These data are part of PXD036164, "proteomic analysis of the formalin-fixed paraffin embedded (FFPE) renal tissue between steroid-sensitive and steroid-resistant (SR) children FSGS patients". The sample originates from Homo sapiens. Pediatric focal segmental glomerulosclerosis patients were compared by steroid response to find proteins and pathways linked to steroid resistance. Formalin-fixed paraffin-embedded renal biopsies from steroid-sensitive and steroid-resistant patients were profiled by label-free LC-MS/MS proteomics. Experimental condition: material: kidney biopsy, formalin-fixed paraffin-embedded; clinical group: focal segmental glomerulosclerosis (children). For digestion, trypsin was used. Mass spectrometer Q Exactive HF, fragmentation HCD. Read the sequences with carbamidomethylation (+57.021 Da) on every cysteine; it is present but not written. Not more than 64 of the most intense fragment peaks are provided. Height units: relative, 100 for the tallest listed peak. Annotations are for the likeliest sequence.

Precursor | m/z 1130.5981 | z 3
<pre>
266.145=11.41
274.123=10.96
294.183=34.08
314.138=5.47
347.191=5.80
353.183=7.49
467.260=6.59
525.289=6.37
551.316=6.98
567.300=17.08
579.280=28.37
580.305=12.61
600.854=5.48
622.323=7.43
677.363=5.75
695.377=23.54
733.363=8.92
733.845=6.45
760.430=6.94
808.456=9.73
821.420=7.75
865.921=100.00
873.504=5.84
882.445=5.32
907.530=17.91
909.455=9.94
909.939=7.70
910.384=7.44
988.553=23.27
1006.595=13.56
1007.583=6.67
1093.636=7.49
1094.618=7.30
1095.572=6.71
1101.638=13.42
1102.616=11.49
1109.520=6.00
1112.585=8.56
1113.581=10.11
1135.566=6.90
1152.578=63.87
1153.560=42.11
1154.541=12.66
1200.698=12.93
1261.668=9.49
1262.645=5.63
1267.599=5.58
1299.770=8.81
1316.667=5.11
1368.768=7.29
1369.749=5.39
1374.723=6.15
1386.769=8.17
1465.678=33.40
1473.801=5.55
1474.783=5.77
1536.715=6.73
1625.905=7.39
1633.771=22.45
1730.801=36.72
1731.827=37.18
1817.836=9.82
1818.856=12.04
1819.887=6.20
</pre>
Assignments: y_3 = 347.191, y_5 = 622.323, y_7 = 821.420, y_10 = 1152.578, y_11 = 1267.599, y_13 = 1465.678, y_13^2 = 733.363, y_14 = 1536.715, y_15 = 1633.771, y_16^2 = 865.921, y_17 = 1817.836, y_17^2 = 909.455, b_2 = 274.123, b_5 = 567.300, b_12 = 1261.668, b_13 = 1374.723, b_14 = 1473.801, y_24-NH3^2 = 1262.645, int(PPV) = 294.183, int(PTD) = 314.138, int(SPPA) = 353.183, int(PGQAL) = 467.260, int(PPAPTD) = 579.280
First choice: LCPPVPGQALLDLVVSPPAPTDPSFAQFQAEK
How sure: probable, 90%
Lower-ranked matches: none close
PTMs: only the fixed ones | Monoisotopic mass: 3388.7377 Da | Precursor error: +10.2 ppm | Explained intensity: 47% | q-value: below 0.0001 | Organism: Homo sapiens | Neutral mass: 3388.772 Da | Order not fixed by the main ion series: L1-C2, P3-V5, P6-D12, P20-T21, P23-F25, A26-Q27, F28-Q29, A30-K32